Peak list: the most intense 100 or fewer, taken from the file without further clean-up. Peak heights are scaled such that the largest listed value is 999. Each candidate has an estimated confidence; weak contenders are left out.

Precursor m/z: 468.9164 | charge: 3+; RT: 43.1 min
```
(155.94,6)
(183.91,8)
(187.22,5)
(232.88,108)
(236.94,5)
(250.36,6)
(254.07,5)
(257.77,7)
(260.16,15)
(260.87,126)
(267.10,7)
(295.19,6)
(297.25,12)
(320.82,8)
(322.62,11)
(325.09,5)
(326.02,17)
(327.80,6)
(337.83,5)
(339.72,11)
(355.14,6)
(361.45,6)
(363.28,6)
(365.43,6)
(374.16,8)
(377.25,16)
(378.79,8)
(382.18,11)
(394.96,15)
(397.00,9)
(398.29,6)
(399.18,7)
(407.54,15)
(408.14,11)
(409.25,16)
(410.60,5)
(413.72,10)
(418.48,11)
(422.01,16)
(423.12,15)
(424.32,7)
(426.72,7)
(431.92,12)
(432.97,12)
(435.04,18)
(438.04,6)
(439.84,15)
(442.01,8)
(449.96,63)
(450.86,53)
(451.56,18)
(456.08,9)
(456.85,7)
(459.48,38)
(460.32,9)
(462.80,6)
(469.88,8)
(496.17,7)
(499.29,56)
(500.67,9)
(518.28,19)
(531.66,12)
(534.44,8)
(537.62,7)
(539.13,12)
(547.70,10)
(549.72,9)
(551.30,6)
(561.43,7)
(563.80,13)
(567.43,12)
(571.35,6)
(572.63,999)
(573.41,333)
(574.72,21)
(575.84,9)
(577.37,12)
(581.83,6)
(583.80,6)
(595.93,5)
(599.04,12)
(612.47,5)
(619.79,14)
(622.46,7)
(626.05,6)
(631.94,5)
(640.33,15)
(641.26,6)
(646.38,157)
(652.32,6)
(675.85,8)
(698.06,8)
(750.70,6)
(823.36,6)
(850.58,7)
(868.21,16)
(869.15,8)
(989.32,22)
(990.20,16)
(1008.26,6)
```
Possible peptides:
#1 LFFEDLVARSAH: very high, 99%
Modifications: none | Molecular formula: C65H97N17O18 | Explained intensity: 52% | Protein: Putative glutamine amidotransferase (C8U37_1125, A0A2T5IIT3) | Protein positions: 230-241 | Precursor neutral mass: 1403.727 Da | Stretches of unproven order: E4-H12
Identified fragments:
* 232.88 = a2
* 260.87 = b2
* 499.29 = y9^2
* 572.63 = y10^2
* 646.38 = y11^2

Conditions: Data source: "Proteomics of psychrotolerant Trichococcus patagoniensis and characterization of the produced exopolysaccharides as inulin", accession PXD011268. Sample from Trichococcus patagoniensis. Cells lysed by French press; 40 µg protein run briefly on SDS gel, Coomassie stained, reduced and carbamidomethylated, cut into 4 slices, in-gel trypsin digestion; nanoLC–LTQ-Orbitrap XL MS/MS. Recorded for this sample: strain: DSM 18806T; material: cells; treatment: growth at 0 °C; extract: French press lysate, in-gel tryptic digest; fraction: gel slice d. The protein sample was treated with trypsin for digestion. Acquired with CID fragmentation. Expect fragment mass errors of up to 0.5 m/z.